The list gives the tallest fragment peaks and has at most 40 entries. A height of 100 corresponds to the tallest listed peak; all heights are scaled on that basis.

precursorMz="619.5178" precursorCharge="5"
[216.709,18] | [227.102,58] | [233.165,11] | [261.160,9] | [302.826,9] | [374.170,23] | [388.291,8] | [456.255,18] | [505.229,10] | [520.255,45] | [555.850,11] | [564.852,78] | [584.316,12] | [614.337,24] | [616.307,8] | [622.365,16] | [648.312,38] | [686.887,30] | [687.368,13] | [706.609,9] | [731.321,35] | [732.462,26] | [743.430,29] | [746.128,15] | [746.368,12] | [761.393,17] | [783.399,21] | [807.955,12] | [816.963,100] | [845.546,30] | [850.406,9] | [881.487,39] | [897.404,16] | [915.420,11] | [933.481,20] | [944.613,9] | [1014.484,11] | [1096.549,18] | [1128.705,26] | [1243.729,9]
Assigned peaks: 783.399 y13++, 881.487 b8
Ranking:
1) LGTINERPEFQKDPTWSETGDRYLLK (prob. 0.60)

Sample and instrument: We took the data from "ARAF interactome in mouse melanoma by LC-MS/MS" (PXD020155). Derived from Mus musculus. Recorded for this sample: strain: NRAS-mutated mouse melanoma cells; material: cultured melanoma cells; medium: HAM F-12 with 10% fetal bovine serum; extract: anti-ARAF immunoprecipitation, on-bead tryptic digest. The proteins had been digested by trypsin. Acquisition details: instrument Q Exactive HF-X, fragmentation HCD.